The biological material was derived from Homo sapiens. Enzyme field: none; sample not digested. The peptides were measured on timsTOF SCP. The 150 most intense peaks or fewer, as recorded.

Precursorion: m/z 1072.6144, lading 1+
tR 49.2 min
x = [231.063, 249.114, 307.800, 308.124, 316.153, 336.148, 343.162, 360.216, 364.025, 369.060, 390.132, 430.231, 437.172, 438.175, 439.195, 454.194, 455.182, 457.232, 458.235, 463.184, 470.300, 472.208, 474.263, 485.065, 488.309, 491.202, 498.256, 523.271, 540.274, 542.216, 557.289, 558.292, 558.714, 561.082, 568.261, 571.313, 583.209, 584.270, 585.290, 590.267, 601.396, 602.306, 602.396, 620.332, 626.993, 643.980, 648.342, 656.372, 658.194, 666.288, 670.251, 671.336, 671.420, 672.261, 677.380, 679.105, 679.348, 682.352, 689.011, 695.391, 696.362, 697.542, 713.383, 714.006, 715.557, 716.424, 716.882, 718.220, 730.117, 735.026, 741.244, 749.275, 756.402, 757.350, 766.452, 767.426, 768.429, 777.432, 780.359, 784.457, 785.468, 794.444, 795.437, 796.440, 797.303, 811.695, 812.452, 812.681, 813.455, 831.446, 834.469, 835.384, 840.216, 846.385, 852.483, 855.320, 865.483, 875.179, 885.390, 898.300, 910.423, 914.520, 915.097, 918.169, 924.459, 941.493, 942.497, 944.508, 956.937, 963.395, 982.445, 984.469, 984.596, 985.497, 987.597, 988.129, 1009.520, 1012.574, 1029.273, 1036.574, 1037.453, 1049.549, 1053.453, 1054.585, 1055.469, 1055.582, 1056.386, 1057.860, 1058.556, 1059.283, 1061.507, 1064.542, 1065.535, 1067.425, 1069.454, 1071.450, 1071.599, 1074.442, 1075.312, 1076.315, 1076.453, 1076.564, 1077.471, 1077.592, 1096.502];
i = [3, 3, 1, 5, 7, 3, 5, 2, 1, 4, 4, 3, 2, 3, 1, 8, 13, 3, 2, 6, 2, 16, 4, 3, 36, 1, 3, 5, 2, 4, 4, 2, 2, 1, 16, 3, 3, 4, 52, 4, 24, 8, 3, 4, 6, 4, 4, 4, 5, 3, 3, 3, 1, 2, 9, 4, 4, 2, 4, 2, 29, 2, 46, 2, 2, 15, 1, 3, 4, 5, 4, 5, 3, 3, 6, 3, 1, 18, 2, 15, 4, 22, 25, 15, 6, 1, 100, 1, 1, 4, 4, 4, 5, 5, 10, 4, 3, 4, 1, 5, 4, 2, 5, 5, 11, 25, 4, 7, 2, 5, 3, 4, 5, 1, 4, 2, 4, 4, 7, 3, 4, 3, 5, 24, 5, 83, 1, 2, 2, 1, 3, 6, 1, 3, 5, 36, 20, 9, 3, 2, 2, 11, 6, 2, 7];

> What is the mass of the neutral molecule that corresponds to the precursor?
The m/z less the proton mass (1.00728), all multiplied by 1, is 1071.607 Da.

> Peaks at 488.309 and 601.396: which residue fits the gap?
A difference of 113.087 is observed; it matches leucine or isoleucine (L/I), residue mass 113.084.

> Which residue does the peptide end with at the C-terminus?
That is leucine or isoleucine (L/I).

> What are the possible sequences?
QLDDLKVEL
Reliability: 0.90

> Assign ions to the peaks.
231.063 int(DD), 360.216 y3, 454.194 b4-H2O, 455.182 b4-NH3, 457.232 int(LDDL), 470.300 y4-H2O, 472.208 b4, 488.309 y4, 557.289 a5, 558.292 a5 iso1, 568.261 b5-NH3, 585.290 b5, 601.396 y5, 602.396 y5 iso1, 696.362 b6-NH3, 713.383 b6, 716.424 y6, 784.457 a7, 785.468 a7 iso1, 794.444 b7-H2O, 795.437 b7-NH3, 796.440 b7-NH3 iso1, 812.452 b7, 813.455 b7 iso1, 831.446 y7, 924.459 b8-NH3, 941.493 b8, 942.497 b8 iso1, 1054.585 p-H2O

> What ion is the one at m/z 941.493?
The ion observed at m/z 941.493 is b8. It represents the first 8 residues (QLDDLKVE), charge 1+.

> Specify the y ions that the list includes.
y3, y4, y5, y6 and y7.

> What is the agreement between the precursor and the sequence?
With a calculated m/z of 1072.5885, the error comes to +24.2 ppm.